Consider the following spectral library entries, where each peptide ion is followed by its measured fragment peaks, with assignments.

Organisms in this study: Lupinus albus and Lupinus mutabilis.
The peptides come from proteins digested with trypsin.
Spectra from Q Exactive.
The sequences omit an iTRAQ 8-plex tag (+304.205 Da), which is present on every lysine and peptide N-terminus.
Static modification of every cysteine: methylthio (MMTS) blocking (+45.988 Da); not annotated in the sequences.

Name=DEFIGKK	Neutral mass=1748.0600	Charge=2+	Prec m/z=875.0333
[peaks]
110.074: 7
139.090: 20
141.098: 16
143.107: 40
145.107: 52
147.112: 15
149.118: 19
157.100: 8
159.106: 9
163.109: 29
165.120: 7
201.184: 72
203.186: 16
205.193: 32
219.196: 59
221.196: 13
223.205: 25
267.143: 25
305.212: 38 (whole tag)
322.239: 8
376.258: 15
404.279: 52
420.239: 57 (b1)
451.318: 51 (y1)
471.259: 12
485.330: 22
549.292: 24
665.424: 14 (y6^2)
696.349: 30 (b3)
713.932: 15
763.934: 31
765.945: 73
775.456: 7
781.442: 7 (a4)
809.434: 21 (b4)
842.964: 20
853.995: 10
857.511: 11
865.991: 28
930.518: 10
940.636: 23 (y3)
1105.600: 8
1226.667: 23
1264.722: 30
1298.758: 11 (b6)
1329.843: 18 (y6)
1444.855: 100
1526.838: 12
1530.883: 20
1600.923: 11
1604.955: 19
END
P(correct): 0.98

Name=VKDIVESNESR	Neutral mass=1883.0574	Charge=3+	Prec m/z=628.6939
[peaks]
101.083: 11
102.058: 17
110.075: 22
130.079: 14
136.076: 27
141.097: 18
143.106: 34
145.106: 47
147.112: 17
159.101: 10
161.112: 14
163.112: 23
175.120: 30 (y1)
185.087: 10
187.143: 45
201.182: 87
203.162: 27
205.193: 7
215.140: 22
219.193: 65
221.196: 18
245.097: 14
247.104: 8
259.094: 8
262.148: 39 (y2)
288.207: 18
305.212: 31 (whole tag)
376.262: 9
404.280: 29 (b1)
420.243: 8
433.270: 27
451.314: 44
476.309: 79 (b3^2)
508.338: 8
532.852: 22 (b4^2)
547.355: 20
565.359: 24
582.380: 13 (b5^2)
592.270: 16 (y5)
622.689: 14 (parent-H2O^3)
630.376: 100
646.906: 15 (b6^2)
660.414: 21
712.427: 16
721.309: 16 (y6)
733.423: 7
740.900: 29 (y10^2)
747.444: 8 (b8^2)
783.466: 13
790.434: 72
811.964: 10 (b9^2)
820.378: 20 (y7)
833.444: 25
861.979: 31
870.987: 31
904.529: 8
912.503: 7
933.464: 29 (y8)
955.540: 24
1041.556: 12
1048.490: 16 (y9)
1176.586: 7
1275.659: 8
1361.680: 7
END
P(correct): 0.99

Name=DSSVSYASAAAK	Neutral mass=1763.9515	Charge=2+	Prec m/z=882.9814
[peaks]
101.090: 3
136.078: 12 (imm(Y))
139.089: 9
141.098: 13
143.104: 31
145.107: 46
147.112: 11
149.119: 9
157.100: 4
161.113: 15
163.106: 16
165.118: 9
170.102: 4
188.124: 11
191.109: 3
201.186: 76
203.186: 16
205.193: 12
219.196: 58
221.196: 14
223.203: 11
230.116: 2 (internal-ASA)
233.134: 3
251.145: 5
305.213: 26 (whole tag)
322.203: 10
420.240: 69 (b1)
451.318: 56 (y1)
463.231: 5
507.273: 16 (b2)
522.356: 23 (y2)
542.267: 6
576.292: 11 (b3-H2O)
594.314: 28
675.359: 13 (b4-H2O)
693.373: 32 (b4)
751.466: 18 (y5)
762.388: 14 (b5-H2O)
768.394: 5
780.401: 26 (b5)
822.500: 17 (y6)
873.976: 42 (parent-H2O^2)
915.475: 8 (a6)
925.458: 18 (b6-H2O)
943.466: 21 (b6)
985.556: 13 (y7)
1014.503: 31 (b7)
1072.593: 28 (y8)
1101.536: 15 (b8)
1154.563: 17 (b9-H2O)
1172.574: 18 (b9)
1243.609: 25 (b10)
1258.670: 8
1314.644: 24 (b11)
1331.663: 12
1345.732: 25 (y11)
1442.727: 13
1460.750: 100
1543.746: 8
1546.777: 23
1603.835: 10
1616.832: 10
1620.837: 24
END
P(correct): 0.99

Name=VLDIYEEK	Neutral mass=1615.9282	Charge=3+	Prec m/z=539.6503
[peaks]
102.058: 13
130.073: 3
136.078: 84
139.089: 4
141.099: 5
143.107: 10
145.107: 13
147.093: 7
149.119: 4
153.111: 6
157.100: 2
161.113: 2
175.122: 8
185.097: 6
201.170: 27
203.171: 5
205.192: 6
213.087: 10
215.128: 5
219.196: 18
221.196: 4
223.203: 6
229.120: 12
232.142: 4
241.084: 2
245.079: 3
251.154: 1
265.123: 9
293.116: 7
305.212: 11 (whole tag)
331.688: 2
342.131: 12
343.680: 20
345.228: 10
358.174: 2
362.199: 2
376.287: 4 (a1)
404.280: 30 (b1)
434.255: 28
451.318: 34 (y1)
474.269: 22
517.365: 8 (b2)
547.341: 10
562.350: 7 (y2-H2O)
580.360: 26 (y2)
589.297: 23
632.391: 100 (b3)
644.359: 4
662.366: 61
669.327: 4
686.348: 79
691.393: 9 (y3-H2O)
709.402: 18 (y3)
717.478: 4 (a4)
745.475: 40 (b4)
775.449: 8
785.414: 3
832.470: 56
842.436: 13
872.465: 9 (y4)
903.543: 3
908.537: 8 (b5)
931.544: 4
1037.586: 3 (b6)
END
P(correct): 0.99

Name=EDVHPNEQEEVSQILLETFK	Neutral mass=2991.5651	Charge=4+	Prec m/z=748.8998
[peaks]
102.058: 21
130.065: 11
133.078: 8
136.078: 23
141.093: 10
143.108: 18
145.107: 19
147.103: 12
159.091: 13
161.111: 9
163.111: 8
173.111: 8
175.121: 19
183.135: 8
185.105: 6
191.108: 10
199.131: 17
201.170: 43
203.162: 14
207.116: 13
215.131: 10
216.100: 14 (internal-SQ)
217.094: 6
219.182: 44
221.174: 12
227.130: 13
230.100: 7
235.110: 8
243.133: 11 (internal-LE)
258.110: 10 (internal-EQ)
277.120: 17
286.125: 8
305.212: 15 (whole tag)
312.182: 7
367.135: 23
418.270: 8
451.319: 82 (y1)
496.188: 28
522.354: 6
550.387: 6
566.302: 10
572.333: 11
598.389: 23 (y2)
634.318: 9
648.369: 12
691.830: 35 (b9^2)
699.434: 24 (y3)
756.351: 100 (b10^2)
758.397: 55
799.423: 24
805.885: 55 (b11^2)
810.464: 9 (y4-H2O)
828.480: 24 (y4)
840.398: 34 (b12-H2O^2)
849.394: 24 (b12^2)
857.919: 10
871.480: 29
904.424: 48 (b13-H2O^2)
913.427: 66 (b13^2)
941.569: 16 (y5)
970.470: 16
999.530: 15
1061.541: 11
1128.577: 12
END
P(correct): 0.99

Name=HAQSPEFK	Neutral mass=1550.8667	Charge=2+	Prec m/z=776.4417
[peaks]
136.078: 81
141.098: 17
143.106: 60
145.106: 74
147.106: 16
157.100: 9
159.100: 10
163.109: 35
185.095: 9
201.186: 96
203.186: 17
205.193: 8
207.116: 27
219.196: 76
221.196: 15
224.103: 8
235.110: 27
242.114: 12
265.142: 29
267.143: 26
305.214: 37 (whole tag)
313.153: 11
350.137: 91
393.179: 10
400.184: 8
414.271: 23 (a1)
421.174: 12
442.272: 49 (b1)
451.319: 48 (y1)
457.250: 14
483.328: 31
485.327: 28
513.310: 24 (b2)
548.371: 46
557.813: 16
566.818: 68
598.386: 13 (y2)
602.324: 8
605.389: 49
641.368: 23 (b3)
667.351: 18
676.422: 19
710.388: 13 (b4-H2O)
728.398: 17 (b4)
733.444: 36
767.434: 16 (parent-H2O^2)
820.483: 45
824.481: 31 (y4)
851.519: 14
911.512: 19 (y5)
948.536: 20
1022.545: 9 (y6-NH3)
1029.486: 11
1035.568: 22
1039.570: 12 (y6)
1069.700: 90
1101.557: 10 (b7)
1110.611: 25 (y7)
1132.623: 70
1229.659: 12
1247.668: 100
1333.689: 25
1390.751: 15
1407.788: 21
END
P(correct): 0.99